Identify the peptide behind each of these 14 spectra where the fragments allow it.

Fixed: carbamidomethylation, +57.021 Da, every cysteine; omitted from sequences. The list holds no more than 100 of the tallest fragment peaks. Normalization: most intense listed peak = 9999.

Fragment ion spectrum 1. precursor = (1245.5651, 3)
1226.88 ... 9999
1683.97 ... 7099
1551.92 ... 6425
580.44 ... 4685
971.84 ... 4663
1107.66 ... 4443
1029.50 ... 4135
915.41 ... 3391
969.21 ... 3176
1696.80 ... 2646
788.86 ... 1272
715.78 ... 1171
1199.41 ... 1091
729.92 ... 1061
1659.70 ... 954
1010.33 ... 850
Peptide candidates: none found

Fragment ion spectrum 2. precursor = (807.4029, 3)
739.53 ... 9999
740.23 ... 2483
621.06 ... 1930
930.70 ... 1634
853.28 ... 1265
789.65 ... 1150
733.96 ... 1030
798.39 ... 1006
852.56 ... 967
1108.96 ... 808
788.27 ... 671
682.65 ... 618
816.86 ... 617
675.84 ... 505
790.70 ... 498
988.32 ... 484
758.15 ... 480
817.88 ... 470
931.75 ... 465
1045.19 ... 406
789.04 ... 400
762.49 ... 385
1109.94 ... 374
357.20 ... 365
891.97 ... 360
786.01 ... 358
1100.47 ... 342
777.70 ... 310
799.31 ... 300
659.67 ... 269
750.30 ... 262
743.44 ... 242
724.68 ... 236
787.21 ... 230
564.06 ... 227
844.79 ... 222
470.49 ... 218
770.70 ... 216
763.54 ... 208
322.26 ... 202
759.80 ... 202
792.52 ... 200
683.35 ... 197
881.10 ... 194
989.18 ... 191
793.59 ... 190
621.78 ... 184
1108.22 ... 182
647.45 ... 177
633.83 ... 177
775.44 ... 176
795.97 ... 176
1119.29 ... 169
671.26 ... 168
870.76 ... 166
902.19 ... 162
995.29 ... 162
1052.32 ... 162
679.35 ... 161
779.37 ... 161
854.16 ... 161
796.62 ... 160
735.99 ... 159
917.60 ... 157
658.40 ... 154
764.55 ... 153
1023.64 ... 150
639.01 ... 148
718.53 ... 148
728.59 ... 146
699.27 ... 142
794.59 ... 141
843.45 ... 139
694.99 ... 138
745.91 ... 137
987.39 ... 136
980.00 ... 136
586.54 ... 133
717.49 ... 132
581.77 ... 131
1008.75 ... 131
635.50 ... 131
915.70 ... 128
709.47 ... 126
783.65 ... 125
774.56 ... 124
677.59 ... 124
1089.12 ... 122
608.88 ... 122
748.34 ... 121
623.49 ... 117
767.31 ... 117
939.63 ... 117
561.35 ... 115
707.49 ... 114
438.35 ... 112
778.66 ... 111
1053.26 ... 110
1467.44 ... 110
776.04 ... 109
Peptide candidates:
1. GFP[Oxidation]GADGVAGPKGP[Oxidation]AGERGSPGPAGPK | low
2. GFP[Oxidation]GADGVAGPKGPAGERGSP[Oxidation]GPAGPK | very low
3. GFP[Oxidation]GADGVAGPKGPAGERGSPGP[Oxidation]AGPK | very low
4. GFP[Oxidation]GADGVAGPKGPAGERGSPGPAGP[Oxidation]K | very low
Labelled peaks (best match): y25(3+) at 739.53, y16(2+) at 740.23, b14(2+) or y21(3+) at 621.06, y21(2+) at 930.70, y19(2+) at 852.56, y25(2+) at 1108.96, y18(2+) at 816.86, y22(2+) at 988.32, b4-18 at 357.20, y9-17 at 750.30

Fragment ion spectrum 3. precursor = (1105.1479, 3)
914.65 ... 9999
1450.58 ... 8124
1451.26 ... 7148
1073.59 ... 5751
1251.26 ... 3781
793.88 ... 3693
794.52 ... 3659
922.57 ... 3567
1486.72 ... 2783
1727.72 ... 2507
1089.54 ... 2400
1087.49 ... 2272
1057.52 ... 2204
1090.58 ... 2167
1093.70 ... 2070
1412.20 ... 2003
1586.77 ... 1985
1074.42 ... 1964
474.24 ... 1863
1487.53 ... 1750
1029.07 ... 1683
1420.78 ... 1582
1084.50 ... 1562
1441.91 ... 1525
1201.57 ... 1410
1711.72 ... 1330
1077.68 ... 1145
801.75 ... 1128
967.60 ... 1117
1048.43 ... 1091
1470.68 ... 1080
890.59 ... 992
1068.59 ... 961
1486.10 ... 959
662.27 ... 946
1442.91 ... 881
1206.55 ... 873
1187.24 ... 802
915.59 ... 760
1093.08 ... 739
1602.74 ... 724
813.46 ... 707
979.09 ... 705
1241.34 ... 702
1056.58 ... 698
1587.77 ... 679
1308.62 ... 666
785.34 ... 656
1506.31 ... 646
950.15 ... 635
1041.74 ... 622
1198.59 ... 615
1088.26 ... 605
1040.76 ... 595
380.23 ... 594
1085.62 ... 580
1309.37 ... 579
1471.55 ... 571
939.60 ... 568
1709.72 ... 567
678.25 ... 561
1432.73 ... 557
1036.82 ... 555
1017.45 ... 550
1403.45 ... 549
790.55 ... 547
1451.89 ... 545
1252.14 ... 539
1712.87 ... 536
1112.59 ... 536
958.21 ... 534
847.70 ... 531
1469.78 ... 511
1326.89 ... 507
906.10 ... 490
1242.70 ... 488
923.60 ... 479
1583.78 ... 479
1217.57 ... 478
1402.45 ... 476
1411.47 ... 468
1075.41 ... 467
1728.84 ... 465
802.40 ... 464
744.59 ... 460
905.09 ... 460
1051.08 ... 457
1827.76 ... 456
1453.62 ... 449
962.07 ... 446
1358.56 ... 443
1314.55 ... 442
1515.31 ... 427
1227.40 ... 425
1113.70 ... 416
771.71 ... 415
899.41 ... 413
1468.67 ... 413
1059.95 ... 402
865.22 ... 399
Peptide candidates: no peptide assigned

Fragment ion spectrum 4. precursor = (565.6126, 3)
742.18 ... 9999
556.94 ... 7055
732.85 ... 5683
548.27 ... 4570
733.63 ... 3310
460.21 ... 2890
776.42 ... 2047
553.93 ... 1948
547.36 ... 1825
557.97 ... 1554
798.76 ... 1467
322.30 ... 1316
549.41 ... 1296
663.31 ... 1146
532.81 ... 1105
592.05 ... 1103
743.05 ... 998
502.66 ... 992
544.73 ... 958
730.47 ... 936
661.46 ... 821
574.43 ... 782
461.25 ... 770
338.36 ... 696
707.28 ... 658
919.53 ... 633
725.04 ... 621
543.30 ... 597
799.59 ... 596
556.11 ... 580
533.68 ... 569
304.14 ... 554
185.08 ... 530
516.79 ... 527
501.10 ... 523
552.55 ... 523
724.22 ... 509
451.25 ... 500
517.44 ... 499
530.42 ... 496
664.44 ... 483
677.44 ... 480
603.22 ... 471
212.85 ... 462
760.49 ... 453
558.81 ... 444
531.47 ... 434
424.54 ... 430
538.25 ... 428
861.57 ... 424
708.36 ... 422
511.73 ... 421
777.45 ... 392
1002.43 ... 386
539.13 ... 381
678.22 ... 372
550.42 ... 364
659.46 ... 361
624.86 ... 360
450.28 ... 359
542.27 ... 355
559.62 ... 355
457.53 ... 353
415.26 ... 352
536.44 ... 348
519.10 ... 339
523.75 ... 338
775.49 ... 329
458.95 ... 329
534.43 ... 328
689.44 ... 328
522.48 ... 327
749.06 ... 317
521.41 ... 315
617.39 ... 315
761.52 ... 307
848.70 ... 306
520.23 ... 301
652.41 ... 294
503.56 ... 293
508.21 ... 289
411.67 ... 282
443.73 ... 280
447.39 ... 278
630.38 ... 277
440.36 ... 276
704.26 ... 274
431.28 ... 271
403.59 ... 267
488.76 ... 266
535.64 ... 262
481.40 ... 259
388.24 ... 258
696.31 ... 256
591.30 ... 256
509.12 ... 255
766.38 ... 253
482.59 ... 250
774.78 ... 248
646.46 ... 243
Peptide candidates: unknown

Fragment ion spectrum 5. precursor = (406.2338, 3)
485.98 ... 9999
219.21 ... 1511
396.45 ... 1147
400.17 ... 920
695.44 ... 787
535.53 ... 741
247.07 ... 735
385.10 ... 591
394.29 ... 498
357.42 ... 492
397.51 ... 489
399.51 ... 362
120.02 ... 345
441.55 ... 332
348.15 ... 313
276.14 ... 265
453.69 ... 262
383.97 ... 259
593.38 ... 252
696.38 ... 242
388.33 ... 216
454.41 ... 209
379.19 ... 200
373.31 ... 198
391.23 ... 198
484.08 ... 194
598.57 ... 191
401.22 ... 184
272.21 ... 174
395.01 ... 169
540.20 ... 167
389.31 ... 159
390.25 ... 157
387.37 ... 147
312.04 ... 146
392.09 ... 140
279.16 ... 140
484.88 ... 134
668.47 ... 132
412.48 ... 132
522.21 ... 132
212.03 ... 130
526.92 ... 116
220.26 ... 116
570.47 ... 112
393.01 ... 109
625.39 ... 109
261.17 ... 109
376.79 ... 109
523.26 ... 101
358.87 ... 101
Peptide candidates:
1. FVM[Oxidation]KPPQVVR | fairly high
Mods: oxidation on M3; Error: -0.2 ppm; Residues whose order the peaks leave open: P5-R10
Labelled peaks: y8(2+) at 485.98, a2 at 219.21, prec-18(3+) at 400.17, y6 at 695.44, y9(2+) at 535.53, b2 at 247.07, b3 at 394.29, y6(2+) at 348.15, y6+i at 696.38

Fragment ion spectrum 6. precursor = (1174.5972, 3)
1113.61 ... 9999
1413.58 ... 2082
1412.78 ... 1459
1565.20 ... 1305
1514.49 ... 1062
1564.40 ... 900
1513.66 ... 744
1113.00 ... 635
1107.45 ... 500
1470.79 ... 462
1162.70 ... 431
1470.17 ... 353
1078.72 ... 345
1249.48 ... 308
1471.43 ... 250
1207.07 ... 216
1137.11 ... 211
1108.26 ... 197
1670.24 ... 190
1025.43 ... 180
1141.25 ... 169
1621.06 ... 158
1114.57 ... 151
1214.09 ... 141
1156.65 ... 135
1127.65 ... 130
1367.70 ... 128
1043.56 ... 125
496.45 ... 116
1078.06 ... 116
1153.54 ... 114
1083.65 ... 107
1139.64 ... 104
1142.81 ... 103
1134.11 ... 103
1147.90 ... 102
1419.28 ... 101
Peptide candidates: no reliable match

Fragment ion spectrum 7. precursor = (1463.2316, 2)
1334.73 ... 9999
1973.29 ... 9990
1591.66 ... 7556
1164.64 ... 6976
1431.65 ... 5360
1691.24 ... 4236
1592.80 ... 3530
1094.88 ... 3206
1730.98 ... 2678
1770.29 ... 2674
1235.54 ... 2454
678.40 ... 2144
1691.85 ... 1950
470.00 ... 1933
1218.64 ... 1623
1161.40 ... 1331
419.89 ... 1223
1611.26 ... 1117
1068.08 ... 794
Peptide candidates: none found

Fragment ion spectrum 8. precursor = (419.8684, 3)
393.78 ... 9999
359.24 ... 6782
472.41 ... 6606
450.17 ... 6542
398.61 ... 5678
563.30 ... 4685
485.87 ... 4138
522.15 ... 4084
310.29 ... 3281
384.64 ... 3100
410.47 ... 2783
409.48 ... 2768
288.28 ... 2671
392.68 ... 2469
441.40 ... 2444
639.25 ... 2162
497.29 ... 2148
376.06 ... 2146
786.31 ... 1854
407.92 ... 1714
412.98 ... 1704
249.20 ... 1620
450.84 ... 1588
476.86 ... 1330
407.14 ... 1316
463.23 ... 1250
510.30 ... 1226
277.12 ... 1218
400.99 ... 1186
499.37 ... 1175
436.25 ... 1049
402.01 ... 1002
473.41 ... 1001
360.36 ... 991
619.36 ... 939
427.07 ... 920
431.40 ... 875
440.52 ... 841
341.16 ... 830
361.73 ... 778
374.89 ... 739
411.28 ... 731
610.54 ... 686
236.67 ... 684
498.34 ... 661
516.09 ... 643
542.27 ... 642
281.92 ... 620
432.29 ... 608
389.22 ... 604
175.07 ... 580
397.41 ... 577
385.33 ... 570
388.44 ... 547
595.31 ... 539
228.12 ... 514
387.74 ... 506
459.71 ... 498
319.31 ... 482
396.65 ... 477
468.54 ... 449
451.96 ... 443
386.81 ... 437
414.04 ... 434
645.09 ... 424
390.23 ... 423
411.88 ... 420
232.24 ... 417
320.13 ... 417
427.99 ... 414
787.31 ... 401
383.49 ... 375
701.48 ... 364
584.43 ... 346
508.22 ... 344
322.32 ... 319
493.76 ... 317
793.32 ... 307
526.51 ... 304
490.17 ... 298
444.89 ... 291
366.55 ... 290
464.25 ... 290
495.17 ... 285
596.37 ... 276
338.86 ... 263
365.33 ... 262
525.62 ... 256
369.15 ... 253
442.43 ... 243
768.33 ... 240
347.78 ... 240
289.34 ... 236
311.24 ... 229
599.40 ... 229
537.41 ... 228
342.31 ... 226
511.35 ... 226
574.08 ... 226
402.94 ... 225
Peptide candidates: none found

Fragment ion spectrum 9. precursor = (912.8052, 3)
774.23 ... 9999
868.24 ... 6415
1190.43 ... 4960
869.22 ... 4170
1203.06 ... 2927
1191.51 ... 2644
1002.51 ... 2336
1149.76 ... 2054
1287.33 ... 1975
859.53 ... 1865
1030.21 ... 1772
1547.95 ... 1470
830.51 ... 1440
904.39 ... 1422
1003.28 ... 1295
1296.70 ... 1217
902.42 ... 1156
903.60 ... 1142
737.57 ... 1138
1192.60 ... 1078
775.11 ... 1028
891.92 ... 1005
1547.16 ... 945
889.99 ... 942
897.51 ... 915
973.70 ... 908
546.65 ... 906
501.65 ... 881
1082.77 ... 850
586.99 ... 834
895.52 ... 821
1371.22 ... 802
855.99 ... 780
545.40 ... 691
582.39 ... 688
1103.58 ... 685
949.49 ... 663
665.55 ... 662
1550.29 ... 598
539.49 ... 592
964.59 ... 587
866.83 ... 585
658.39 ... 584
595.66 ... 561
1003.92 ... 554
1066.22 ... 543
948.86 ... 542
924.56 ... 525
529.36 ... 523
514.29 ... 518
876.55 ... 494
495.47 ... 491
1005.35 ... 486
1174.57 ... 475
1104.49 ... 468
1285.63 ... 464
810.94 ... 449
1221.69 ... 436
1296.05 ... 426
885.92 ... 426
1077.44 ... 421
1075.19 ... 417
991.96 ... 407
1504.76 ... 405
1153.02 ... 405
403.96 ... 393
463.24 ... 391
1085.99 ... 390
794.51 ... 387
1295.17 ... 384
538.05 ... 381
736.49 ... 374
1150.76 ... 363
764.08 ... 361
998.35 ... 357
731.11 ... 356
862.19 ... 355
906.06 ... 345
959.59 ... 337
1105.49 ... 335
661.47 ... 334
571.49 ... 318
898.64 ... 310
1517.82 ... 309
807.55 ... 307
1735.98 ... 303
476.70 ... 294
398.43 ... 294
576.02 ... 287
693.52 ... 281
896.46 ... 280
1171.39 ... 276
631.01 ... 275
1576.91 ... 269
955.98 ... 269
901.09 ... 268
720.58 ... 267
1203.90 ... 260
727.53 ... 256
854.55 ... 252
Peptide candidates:
1. STSLS[Phospho]ALVRSSPHGSLGSVVNSLSGLK[Oxidation] | very low
2. S[Phospho]TSLSALVRSSPHGSLGSVVNSLSGLK[Oxidation] | very low
3. HEPVGVCGQIIPWNFPLLM[Oxidation]QAWK | very low
4. STSLSALVRSS[Phospho]PHGSLGSVVNSLSGLK[Oxidation] | very low
Labelled peaks (best match): b15(2+) at 774.23, b24(2+) at 1203.06, b17(2+) at 859.53, b15 at 1547.95, b9-98 at 897.51, y19(2+) at 949.49, b6-98 at 529.36, y23(2+) at 1174.57, b9-98+i at 898.64

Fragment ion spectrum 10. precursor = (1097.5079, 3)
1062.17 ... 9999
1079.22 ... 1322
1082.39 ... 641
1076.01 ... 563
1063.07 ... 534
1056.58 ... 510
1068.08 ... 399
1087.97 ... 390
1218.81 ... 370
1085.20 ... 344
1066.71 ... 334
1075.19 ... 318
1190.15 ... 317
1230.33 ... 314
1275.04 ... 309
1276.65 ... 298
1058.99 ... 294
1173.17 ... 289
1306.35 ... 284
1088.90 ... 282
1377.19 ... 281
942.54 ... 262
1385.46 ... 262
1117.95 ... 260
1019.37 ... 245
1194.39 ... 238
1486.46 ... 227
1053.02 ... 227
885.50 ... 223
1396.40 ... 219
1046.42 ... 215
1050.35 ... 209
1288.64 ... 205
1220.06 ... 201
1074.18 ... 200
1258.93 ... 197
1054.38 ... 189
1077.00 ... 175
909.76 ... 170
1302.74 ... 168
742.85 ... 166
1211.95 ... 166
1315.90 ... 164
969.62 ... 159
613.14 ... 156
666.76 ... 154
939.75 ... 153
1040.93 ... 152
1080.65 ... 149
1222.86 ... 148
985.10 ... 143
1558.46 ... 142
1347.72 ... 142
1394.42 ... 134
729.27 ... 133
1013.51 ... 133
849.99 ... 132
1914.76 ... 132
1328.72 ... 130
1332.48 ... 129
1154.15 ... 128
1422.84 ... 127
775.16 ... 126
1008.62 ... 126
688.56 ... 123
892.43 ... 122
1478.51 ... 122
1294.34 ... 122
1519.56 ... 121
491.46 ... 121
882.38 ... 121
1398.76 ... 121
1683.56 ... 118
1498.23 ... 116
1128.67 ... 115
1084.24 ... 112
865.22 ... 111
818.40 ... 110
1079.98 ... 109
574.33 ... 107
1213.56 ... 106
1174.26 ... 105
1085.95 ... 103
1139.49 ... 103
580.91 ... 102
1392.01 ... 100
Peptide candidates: unknown

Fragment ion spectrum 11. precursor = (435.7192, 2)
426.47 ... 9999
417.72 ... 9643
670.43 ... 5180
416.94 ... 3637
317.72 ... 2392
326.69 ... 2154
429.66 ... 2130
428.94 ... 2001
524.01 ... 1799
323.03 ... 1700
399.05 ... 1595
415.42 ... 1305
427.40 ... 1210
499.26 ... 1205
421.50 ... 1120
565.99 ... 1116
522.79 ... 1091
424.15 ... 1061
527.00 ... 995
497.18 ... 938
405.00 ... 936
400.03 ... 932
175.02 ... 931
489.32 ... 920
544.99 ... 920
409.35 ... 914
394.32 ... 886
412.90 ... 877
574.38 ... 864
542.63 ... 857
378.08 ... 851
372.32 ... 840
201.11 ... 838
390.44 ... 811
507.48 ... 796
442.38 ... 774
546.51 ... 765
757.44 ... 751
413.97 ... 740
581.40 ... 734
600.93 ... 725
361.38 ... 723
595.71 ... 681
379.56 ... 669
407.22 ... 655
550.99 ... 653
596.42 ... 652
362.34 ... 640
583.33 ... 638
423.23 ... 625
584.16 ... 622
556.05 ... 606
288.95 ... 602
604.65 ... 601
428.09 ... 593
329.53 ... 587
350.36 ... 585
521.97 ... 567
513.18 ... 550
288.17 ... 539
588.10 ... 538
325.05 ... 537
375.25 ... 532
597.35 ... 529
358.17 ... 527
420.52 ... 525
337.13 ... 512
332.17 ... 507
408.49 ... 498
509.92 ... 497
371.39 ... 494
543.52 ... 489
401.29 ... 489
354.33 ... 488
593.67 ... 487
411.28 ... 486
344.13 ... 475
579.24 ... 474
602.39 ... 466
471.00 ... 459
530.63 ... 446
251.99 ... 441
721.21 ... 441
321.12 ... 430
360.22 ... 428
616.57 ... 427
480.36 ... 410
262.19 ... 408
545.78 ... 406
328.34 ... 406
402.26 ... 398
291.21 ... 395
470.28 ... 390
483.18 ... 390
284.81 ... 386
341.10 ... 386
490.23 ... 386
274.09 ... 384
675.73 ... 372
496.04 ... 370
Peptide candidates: no peptide assigned

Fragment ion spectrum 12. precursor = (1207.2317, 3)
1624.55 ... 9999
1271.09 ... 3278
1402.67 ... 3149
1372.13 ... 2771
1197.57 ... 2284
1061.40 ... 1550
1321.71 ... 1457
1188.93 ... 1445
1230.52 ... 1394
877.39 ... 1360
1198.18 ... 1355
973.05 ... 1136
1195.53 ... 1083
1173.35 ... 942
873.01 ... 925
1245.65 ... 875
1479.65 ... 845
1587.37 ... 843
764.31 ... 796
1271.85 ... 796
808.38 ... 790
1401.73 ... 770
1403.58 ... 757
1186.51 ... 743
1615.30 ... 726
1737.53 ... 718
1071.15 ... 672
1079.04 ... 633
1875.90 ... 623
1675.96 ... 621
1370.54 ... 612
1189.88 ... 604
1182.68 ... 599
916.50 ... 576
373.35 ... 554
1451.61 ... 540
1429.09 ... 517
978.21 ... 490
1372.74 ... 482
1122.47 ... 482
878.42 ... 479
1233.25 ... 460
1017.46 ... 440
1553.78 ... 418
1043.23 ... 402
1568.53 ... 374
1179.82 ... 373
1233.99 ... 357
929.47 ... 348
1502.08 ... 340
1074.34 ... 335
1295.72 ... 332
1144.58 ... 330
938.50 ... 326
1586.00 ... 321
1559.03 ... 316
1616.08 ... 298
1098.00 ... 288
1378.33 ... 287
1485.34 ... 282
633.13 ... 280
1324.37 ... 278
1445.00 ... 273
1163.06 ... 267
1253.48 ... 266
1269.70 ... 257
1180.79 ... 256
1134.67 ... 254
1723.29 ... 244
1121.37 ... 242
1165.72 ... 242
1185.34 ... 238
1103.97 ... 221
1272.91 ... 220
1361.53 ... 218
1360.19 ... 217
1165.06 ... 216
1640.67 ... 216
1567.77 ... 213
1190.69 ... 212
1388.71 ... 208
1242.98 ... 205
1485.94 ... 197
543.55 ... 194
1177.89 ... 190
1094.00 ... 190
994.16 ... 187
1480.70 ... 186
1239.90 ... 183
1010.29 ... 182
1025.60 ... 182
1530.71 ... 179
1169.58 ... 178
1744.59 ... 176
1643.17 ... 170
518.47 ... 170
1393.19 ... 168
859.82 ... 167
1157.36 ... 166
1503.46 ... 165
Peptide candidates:
1. [Ammonia-loss]-CSEGSFLLTTFPRPVTVEPMDQLDDEEGLPEK | high
Mods: ammonia loss on the N-terminus; Error: -0.4 ppm; Residues whose order the peaks leave open: C1-F6, P12-R13, P14-V15, T16-V17, P19-Q22, L23-D24, D25-G28, P30-E31
Labelled peaks: b29(2+) at 1624.55, y22(2+) at 1271.09, y24(2+) at 1372.13, y21(2+) at 1197.57, b10-18 at 1061.40, y23(2+) at 1321.71, y21-18(2+) or y21-17(2+) at 1188.93, b8 at 877.39, y17(2+) at 973.05, y15(2+) at 873.01, b13 at 1479.65, b7 at 764.31, y14(2+) at 808.38, b31(2+) at 1737.53, y19(2+) at 1071.15, b17 at 1875.90, b15 at 1675.96, y12-17 at 1370.54, y8 at 916.50, y3 at 373.35, b8+i at 878.42, y10 at 1144.58, b17(2+) at 938.50, y26(2+) at 1485.34, b6-18 at 633.13, b28(2+) at 1567.77, b13+i at 1480.70

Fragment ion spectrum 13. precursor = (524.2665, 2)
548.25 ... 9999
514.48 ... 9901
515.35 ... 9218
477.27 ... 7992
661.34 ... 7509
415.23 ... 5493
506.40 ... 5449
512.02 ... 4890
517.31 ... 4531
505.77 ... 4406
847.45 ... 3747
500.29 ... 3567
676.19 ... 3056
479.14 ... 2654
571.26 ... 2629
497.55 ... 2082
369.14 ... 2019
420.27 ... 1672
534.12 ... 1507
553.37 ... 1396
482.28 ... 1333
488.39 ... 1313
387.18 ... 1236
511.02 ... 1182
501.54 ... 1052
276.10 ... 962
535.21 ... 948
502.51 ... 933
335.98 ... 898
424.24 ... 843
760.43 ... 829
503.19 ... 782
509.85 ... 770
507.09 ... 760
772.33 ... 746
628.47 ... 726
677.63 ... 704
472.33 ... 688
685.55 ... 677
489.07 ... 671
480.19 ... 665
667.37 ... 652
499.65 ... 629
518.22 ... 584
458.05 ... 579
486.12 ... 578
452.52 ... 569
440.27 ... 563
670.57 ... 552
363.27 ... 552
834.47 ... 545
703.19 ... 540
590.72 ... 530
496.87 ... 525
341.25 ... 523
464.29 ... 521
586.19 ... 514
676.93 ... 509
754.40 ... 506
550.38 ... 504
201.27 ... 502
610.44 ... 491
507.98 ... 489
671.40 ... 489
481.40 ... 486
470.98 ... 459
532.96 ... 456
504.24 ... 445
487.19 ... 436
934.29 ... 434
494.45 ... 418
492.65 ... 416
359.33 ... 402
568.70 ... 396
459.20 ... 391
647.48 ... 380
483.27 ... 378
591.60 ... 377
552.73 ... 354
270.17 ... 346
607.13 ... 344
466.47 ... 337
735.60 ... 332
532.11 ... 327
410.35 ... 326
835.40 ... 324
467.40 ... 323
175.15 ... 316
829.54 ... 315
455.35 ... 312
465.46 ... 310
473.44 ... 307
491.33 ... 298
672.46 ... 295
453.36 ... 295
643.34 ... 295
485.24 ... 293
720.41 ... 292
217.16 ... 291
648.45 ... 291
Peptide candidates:
1. CDSGKP[Oxidation]VLR | high
Mods: oxidation on P6; Error: +0.5 ppm; Residues whose order the peaks leave open: C1-D2
Labelled peaks: b5 at 548.25, b6 at 661.34, y4 at 500.29, b4 at 420.27, y3 at 387.18, b2 at 276.10, b7 at 760.43, y5 at 628.47, y6 at 685.55, b3 at 363.27, y1 at 175.15, b6-18 at 643.34

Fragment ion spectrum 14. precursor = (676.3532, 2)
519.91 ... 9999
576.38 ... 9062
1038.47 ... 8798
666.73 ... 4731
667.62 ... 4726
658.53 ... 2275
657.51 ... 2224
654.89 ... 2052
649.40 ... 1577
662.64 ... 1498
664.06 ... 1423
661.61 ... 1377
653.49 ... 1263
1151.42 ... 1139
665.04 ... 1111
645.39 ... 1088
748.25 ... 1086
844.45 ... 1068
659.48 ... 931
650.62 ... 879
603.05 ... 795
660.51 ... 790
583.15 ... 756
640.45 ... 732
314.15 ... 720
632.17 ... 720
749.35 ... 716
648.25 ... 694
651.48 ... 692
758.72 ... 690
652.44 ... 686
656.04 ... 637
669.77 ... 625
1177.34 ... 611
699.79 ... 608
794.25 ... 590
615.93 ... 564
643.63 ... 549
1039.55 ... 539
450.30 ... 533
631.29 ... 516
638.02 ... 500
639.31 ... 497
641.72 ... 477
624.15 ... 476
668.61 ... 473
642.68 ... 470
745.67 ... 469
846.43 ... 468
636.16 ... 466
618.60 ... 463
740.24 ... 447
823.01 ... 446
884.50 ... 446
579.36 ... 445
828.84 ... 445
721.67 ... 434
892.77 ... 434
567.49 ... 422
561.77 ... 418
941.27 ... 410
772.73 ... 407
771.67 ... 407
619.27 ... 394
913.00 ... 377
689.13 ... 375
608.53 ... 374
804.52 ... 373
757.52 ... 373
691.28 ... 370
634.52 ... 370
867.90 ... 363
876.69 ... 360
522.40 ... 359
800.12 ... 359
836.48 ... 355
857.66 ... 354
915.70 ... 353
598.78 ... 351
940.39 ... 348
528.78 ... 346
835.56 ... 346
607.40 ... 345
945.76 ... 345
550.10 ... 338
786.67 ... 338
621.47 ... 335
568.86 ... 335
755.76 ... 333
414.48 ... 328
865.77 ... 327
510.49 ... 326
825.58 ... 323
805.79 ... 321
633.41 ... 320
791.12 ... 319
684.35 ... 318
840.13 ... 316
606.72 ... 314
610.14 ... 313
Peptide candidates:
1. SIP[Oxidation]PGAFSP[Oxidation]YRK | fairly high
2. TVLPFSQEFQR | very low
Mods: oxidation on P3 and oxidation on P9; Error: -1.0 ppm; Residues whose order the peaks leave open: S1-I2, P4-G5, A6-S8, P9-K12
Labelled peaks (best match): y9(2+) at 519.91, y10(2+) at 576.38, y9 at 1038.47, y5-17 at 649.40, y10 at 1151.42, b3 at 314.15, y9+i at 1039.55, y7 at 884.50, y4 at 579.36

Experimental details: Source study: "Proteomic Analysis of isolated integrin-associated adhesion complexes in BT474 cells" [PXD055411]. The sample was taken from Homo sapiens. Instrument = LTQ FT. Low-resolution MS/MS; allow 0.5 m/z on fragment masses.